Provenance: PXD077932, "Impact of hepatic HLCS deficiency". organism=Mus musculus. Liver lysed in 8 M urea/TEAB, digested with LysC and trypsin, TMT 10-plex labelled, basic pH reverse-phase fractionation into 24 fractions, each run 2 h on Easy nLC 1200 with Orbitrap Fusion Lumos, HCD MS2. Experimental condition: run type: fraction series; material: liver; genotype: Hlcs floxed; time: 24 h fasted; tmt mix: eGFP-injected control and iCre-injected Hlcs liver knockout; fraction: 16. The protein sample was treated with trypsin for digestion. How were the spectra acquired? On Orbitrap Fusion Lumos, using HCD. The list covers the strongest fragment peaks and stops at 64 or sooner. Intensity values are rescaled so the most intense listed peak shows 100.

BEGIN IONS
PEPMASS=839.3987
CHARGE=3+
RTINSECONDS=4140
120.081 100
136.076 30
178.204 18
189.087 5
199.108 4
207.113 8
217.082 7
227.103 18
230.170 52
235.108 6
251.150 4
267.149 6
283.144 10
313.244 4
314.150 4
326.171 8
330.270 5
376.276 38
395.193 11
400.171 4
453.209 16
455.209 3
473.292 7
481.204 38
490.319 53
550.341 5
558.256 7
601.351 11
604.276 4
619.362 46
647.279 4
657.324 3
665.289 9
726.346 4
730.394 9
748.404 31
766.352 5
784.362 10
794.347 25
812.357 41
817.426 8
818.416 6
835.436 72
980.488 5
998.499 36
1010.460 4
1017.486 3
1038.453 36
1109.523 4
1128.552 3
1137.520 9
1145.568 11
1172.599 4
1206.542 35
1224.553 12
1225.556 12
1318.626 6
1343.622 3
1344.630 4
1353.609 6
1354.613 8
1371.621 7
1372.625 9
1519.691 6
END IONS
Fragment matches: 376.276 y1 +K[TMT6plex]; 490.319 y2 +N; 619.362 y3 +E; 748.404 y4 +E; 835.436 y5 +S; 998.499 y6 +Y; 1145.568 y7 +F; 481.204 b4; 665.289 b6 +PS; 812.357 b7 +F; 455.209 b8²⁺ +P; 1038.453 b9 +E; 1137.520 b10 +V; 1224.553 b11 +S; 1371.621 b12 +F; 473.292 y2-NH3; 601.351 y3-H2O; 730.394 y4-H2O; 817.426 y5-H2O; 818.416 y5-NH3; 980.488 y6-H2O; 647.279 b6-H2O; 794.347 b7-H2O; 1206.542 b11-H2O; 1353.609 b12-H2O; 453.209 a4; 784.362 a7; 1010.460 a9; 1109.523 a10; 1343.622 a12; 189.087 int(SE-CO); 199.108 int(PE-CO); 207.113 int(SF-CO); 217.082 int(SE); 227.103 int(PE); 235.108 int(SF); 251.150 int(LH); 326.171 int(PEV); 558.256 int(PSFPE); 657.324 int(PSFPEV); 120.081 immonium F; 136.076 immonium Y; 230.170 intact tag; 1225.556 b11 M+1; 1344.630 a12 M+1; 1354.613 b12-H2O M+1; 1372.625 b12 M+1
Match: DDLHPSFPEVSFFYSEENK[TMT6plex]
Assignment confidence: very strong, 99%
Mass error: -0.1 ppm | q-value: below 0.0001 | Protein match: Insulin receptor (Insr, P15208) | Protein's organism: Mus musculus | Precursor neutral mass: 2515.174 Da